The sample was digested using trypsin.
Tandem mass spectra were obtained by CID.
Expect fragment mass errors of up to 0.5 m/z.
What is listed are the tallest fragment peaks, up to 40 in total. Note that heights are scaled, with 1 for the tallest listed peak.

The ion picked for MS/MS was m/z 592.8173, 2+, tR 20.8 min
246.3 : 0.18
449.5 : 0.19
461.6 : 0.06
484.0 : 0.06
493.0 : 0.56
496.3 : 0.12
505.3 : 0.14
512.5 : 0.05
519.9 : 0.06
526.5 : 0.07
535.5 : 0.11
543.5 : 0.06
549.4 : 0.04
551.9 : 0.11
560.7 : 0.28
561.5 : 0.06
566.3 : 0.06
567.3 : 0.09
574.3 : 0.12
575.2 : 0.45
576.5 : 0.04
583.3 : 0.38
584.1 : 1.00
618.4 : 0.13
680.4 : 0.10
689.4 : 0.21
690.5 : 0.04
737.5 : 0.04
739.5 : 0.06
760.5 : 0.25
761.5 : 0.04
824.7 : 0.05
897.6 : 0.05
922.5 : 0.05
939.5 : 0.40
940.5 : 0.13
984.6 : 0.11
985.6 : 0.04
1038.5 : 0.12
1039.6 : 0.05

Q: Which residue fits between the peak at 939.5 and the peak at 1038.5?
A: The peaks are 99.0 apart, matching valine (V) with residue mass 99.1.

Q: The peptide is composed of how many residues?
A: Number of residues: 12.

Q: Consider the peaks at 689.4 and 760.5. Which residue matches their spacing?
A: The residue mass of alanine (A) is 71.0, which matches the gap of 71.1.

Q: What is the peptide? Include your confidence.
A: SISHAALGSDVK
Estimated probability: 0.99

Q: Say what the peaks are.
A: 246.3 y2, 505.3 y5, 618.4 y6, 689.4 y7, 760.5 y8, 897.6 y9, 449.5 y9^2, 984.6 y10, 493.0 y10^2, 496.3 b5, 567.3 b6, 680.4 b7, 737.5 b8, 824.7 b9, 939.5 b10, 1038.5 b11, 519.9 b11^2, 922.5 b10-NH3, 584.1 precursor-H2O^2, 690.5 y7+i, 761.5 y8+i, 940.5 b10+i, 985.6 y10+i, 1039.6 b11+i

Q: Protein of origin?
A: UspA domain-containing protein (CGI_10007259, K1P878), residues 47 to 58 (shared; other genes: 3).

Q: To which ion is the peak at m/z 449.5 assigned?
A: The identity of the m/z 449.5 peak is y9^2: the last 9 residues (HAALGSDVK), charge 2+.